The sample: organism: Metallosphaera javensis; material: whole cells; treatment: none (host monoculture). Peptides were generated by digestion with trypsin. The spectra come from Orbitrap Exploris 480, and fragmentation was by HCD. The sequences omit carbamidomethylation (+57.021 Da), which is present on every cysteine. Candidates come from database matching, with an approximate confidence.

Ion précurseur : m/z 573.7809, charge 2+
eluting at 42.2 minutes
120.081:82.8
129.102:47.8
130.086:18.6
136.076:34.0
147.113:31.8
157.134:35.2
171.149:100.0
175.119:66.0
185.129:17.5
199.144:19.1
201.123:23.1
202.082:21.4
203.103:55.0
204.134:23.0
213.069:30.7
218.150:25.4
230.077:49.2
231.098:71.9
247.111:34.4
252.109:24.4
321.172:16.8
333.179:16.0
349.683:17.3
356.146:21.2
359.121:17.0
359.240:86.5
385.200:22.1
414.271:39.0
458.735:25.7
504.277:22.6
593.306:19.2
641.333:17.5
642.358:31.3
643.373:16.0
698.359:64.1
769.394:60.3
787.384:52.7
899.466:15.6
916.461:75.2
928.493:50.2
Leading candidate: TEFAGHELSR
Assignment confidence: almost certain
Chemical formula: C49H75N15O17 | Error: +0.6 ppm | Share of listed intensity explained: 40% | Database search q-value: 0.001 | Precursor neutral mass: 1145.547 Da | Termini: one end was not made by the enzyme
Identified fragments: 120.08 -> immonium F; 175.12 -> y1; 203.10 -> a2; 231.10 -> b2; 321.17 -> y5++; 349.68 -> y6++; 385.20 -> y7++; 458.74 -> y8++; 504.28 -> y4; 641.33 -> y5; 698.36 -> y6; 769.39 -> y7; 916.46 -> y8